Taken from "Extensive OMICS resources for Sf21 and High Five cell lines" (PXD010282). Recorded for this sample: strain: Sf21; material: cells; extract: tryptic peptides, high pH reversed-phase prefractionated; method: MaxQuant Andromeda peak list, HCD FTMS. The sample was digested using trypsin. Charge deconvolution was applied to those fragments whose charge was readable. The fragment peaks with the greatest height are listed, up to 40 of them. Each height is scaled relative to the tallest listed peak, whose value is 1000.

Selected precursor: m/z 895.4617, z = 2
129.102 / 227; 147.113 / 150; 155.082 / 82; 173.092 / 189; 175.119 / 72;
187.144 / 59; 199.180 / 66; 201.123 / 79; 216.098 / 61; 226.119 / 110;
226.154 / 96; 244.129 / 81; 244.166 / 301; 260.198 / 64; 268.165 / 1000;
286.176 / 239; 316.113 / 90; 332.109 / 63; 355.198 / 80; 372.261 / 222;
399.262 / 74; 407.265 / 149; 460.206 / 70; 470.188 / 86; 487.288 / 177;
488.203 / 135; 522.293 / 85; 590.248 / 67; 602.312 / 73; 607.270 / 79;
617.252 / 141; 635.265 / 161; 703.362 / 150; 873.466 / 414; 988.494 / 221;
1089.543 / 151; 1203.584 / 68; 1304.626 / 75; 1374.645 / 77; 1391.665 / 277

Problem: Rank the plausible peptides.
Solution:
1. ATILSTNTN[Deamidated]GITDDKPK, probability 99%

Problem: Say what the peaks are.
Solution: 129.10: y1-H2O, 147.11: y1, 155.08: b2-H2O, 173.09: b2, 201.12: internal LS, 216.10: internal TN, 226.15: y2-H2O, 244.13: internal DK, 244.17: y2, 268.17: b3-H2O, 286.18: b3, 332.11: internal TDD, 372.26: y3, 399.26: b4, 460.21: internal TDDK, 487.29: y4, 602.31: y5, 703.36: y6, 873.47: y8, 988.49: y9, 1089.54: y10, 1203.58: y11, 1304.63: y12, 1374.65: y13-NH3, 1391.67: y13

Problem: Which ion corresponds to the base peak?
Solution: m/z 268.165 corresponds to b3-H2O, i.e. the first 3 residues (ATI), charge 1+ after loss of water.

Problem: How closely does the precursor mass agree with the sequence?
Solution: The theoretical value, m/z 895.4625, yields a relative error of -0.9 ppm.